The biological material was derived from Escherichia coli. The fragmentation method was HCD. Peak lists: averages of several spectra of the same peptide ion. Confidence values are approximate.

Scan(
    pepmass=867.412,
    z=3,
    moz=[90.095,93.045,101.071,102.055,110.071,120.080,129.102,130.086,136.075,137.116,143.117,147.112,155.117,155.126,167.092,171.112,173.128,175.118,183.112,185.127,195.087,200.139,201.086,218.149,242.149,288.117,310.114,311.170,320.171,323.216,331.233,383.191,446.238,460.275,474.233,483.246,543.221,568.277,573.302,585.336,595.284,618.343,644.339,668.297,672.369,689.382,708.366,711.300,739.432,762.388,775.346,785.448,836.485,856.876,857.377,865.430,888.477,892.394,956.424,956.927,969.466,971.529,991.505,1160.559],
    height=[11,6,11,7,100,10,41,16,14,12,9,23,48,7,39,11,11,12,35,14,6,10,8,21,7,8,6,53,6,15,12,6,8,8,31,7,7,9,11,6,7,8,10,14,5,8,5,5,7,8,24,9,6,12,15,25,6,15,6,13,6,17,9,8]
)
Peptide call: KAEEHISSSH(+57.02)GDVDYAQASAELAK
Confidence in the match: 0.75
Alternatives: KAEEHISSSHGD(+57.02)VDYAQASAELAK - 0.20
These differ only in where the modification sits.
Annotated peaks for the first candidate:
- Imm-Q, 101.071
- Imm-E, 102.055
- Imm-H, 110.071
- y(1)-H2O, 129.102
- y(1)-NH3, 130.086
- Imm-Y, 136.075
- y(1), 147.112
- b(2)-NH3, 183.112
- int LA, 185.127
- b(2), 200.139
- int AE, 201.086
- y(2), 218.149
- int SAE, 288.117
- b(3)-H2O, 311.170
- y(3), 331.233
- y(4), 460.275
- b(5), 595.284
- y(6), 618.343
- b(12) 2+, 668.297
- y(7), 689.382
- b(6), 708.366
- b(14) 2+, 775.346
- b(15) 2+, 856.876
- b(15) 2+ M+1, 857.377
- y(9), 888.477
- b(16) 2+, 892.394
- b(17) 2+, 956.424
- b(17) 2+ M+1, 956.927
- b(9), 969.466